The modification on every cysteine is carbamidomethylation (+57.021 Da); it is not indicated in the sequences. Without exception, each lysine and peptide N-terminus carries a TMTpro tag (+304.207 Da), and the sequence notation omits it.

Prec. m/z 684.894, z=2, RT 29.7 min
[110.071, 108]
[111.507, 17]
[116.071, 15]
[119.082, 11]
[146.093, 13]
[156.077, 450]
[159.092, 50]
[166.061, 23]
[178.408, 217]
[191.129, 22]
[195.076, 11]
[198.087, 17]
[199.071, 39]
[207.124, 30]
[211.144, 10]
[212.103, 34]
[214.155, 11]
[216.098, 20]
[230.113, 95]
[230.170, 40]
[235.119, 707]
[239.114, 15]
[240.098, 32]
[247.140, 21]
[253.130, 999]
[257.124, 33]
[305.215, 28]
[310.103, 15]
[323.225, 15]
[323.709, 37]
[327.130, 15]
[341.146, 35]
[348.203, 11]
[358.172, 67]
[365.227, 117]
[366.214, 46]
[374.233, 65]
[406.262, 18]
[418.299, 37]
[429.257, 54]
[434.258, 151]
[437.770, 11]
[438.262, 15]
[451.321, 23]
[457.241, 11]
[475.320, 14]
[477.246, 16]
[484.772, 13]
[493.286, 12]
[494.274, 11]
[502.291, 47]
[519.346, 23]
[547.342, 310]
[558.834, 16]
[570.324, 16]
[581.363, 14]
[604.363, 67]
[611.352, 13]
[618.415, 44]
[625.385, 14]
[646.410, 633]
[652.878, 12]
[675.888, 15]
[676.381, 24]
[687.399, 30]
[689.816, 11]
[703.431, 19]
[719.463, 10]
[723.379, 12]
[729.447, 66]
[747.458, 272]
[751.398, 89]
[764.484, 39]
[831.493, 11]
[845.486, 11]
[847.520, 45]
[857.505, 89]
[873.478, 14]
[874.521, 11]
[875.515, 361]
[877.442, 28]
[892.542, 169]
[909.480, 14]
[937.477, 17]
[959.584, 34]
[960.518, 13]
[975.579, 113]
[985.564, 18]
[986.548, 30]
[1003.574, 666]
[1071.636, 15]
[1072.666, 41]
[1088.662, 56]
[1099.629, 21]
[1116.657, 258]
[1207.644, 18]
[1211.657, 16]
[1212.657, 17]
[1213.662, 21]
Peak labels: y1 +H 156.077 | y2 +P 253.130 | y3 +L 366.214 | y4 +Q 494.274 | y6 +TQ 723.379 | b1 +E 434.258 | b2 +L 547.342 | b3 +V 646.410 | b4 +T 747.458 | b5 +Q 875.515 | b6 +Q 1003.574 | b7 +L 1116.657 | y2-H2O 235.119 | y3-H2O 348.203 | y4-NH3 477.246 | b4-H2O 729.447 | b5-H2O 857.505 | b6-H2O 985.564 | b6-NH3 986.548 | b7-NH3 1099.629 | a1 406.262 | a2 519.346 | a3 618.415 | a4 719.463 | a5 847.520 | a6 975.579 | a7 1088.662 | prec-H2O²⁺ 675.888 | prec-NH3²⁺ 676.381 | int. LP 211.144 | int. TQ-H2O 212.103 | int. TQ 230.113 | int. QQ 257.124 | int. TQQ 358.172 | int. VTQQ 457.241 | H immonium 110.071 | tag ion 305.215
First choice: ELVTQQLPH
Posterior probability: 0.99
Calculated monoisotopic mass: 1367.7734 Da
Protein: Protein S100-A13 (S100A13, Q99584)
Protein positions: 40-48
Organism: Homo sapiens
Neutral mass: 1367.773 Da
Specificity: one end was not made by the enzyme
Order taken from the database: none

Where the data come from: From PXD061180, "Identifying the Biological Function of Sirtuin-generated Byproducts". Species: Homo sapiens. Recorded for this sample: strain: HCT116; material: cell lysate; extract: soluble fraction after 48-58 °C heat gradient; multiplexed treatments: water control, O-acetyl-ADP-ribose, ADP-ribose, nicotinamide, NAD, AMP (1 mM each). Cleavage enzyme: trypsin. Fragment spectra were generated by HCD and measured on Orbitrap Fusion Lumos.